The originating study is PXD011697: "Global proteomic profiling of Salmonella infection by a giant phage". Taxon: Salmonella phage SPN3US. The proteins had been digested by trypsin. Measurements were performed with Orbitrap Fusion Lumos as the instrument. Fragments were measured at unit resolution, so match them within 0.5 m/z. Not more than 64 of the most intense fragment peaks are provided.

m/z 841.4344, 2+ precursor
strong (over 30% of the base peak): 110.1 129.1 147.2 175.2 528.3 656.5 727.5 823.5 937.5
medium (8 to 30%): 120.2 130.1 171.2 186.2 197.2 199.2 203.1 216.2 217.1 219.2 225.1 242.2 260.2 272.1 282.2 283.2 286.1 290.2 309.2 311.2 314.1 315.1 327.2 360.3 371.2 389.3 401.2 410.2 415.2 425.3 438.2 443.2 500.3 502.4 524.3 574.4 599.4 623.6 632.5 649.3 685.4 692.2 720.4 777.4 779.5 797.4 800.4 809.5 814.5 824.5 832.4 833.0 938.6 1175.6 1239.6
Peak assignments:
- y(1), 147.2
- y(4), 360.3
- y(6), 528.3
- y(8), 656.5
- y(9), 727.5
- y(11), 937.5
- y(14)²⁺, 632.5
- b(2), 203.1
- b(3), 290.2
- y(1)-H2O, 129.1
- y(10)-NH3, 823.5
- b(4)-H2O, 401.2
- a(2), 175.2
- a(8), 814.5
- b(3)-H2O or y(3)-NH3, 272.1
- y(7) or b(6)-H2O, 599.4
- p-H2O²⁺, 832.4
- y(11) isotope, 938.6
ID: AMSEPTQPLAGAPAAAAK
How sure: almost certain
Molecular formula: C72H120N20O24S
Error: +2.2 ppm
Bond coverage: 9 of 17
Neutral mass: 1680.854 Da
Stretches of unproven order: A1-M2, P5-Q7, P8-L9, G11-A12, P13-A14